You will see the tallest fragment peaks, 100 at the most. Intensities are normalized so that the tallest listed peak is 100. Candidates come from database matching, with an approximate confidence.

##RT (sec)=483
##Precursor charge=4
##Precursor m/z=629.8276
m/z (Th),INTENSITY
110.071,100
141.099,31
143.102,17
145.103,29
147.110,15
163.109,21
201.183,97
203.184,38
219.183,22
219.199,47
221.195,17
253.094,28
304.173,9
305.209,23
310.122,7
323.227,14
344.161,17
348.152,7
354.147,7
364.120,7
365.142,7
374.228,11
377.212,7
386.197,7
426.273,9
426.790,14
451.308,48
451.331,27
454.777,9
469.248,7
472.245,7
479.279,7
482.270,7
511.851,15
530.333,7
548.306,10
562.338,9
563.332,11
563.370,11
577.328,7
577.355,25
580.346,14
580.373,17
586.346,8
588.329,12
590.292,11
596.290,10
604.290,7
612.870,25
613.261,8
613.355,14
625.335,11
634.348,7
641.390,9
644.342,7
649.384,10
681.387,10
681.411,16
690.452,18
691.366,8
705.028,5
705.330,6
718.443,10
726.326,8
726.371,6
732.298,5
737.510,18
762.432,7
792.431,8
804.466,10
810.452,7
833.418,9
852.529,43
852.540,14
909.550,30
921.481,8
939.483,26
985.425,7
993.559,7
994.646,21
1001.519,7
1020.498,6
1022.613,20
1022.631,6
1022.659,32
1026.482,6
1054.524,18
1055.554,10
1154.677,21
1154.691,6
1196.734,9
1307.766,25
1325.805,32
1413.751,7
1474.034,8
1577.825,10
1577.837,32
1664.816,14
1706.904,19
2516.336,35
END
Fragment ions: 110.071 = imm(H), 563.332 = y2-NH3, 577.355 = b5++, 596.290 = y7++, 612.870 = b6++, 625.335 = precursor-H2O++++, 681.411 = y3, 737.510 = b1, 792.431 = y4-H2O, 810.452 = y4, 852.540 = b2, 909.550 = b3, 921.481 = y5-H2O, 939.483 = y5, 994.646 = a4, 1022.631 = b4, 1054.524 = y6, 1307.766 = b7-H2O, 1577.837 = b9, 1664.816 = y12, 1706.904 = b10, 2516.336 = precursor
Candidates:
#1 [+304.2054]-K[+304.2054]DGLMATHDEETEK[+304.2054] (99%)
Modifications: an iTRAQ 8-plex tag on the N-terminus, an iTRAQ 8-plex tag on K1 and an iTRAQ 8-plex tag on K14
Monoisotopic mass: 2515.3356 Da
Explained intensity: 30%
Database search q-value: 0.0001
Measured neutral mass: 2515.281 Da
Order not shown by the fragments: T12-K14

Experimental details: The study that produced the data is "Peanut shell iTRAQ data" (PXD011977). Species: Arachis hypogaea. Recorded for this sample: run type: fraction series; material: shell; extract: high-pH reversed-phase peptide fraction; itraq channels: mixed treatment conditions. Proteolytic enzyme: trypsin. MS/MS acquired on TripleTOF 5600.